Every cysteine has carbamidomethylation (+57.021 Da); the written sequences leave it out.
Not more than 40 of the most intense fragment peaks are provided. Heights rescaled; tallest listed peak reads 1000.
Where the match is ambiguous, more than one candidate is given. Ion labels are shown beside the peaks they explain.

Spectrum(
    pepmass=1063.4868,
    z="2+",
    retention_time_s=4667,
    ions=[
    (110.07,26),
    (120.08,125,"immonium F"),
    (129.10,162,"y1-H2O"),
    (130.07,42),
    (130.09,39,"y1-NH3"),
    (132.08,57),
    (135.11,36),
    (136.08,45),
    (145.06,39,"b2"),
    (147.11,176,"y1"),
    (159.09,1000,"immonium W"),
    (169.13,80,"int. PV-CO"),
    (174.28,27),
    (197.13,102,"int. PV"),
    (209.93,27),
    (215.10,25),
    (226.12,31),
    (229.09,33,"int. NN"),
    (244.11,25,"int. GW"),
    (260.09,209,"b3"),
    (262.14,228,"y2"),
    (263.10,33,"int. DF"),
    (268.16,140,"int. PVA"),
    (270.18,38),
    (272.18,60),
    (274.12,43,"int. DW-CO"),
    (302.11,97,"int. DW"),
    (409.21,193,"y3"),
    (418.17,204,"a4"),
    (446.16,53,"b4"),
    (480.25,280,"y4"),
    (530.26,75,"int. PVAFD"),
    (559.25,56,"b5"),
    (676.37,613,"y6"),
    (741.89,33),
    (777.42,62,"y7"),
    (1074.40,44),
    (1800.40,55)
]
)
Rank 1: SGDWLDFGWGNNTPVAFDK (secure)
Mods: none
Chemical formula: C98H132N24O30
Error: +2.3 ppm
Matched intensity: 88%
Cleavages seen: 10 of 18
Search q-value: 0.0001
Measured neutral mass: 2124.959 Da

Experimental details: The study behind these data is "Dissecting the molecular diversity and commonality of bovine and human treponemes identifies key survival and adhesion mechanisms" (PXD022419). Sample details: material: cell pellet. The protease here was trypsin. Measurements were performed with Q Exactive as the instrument.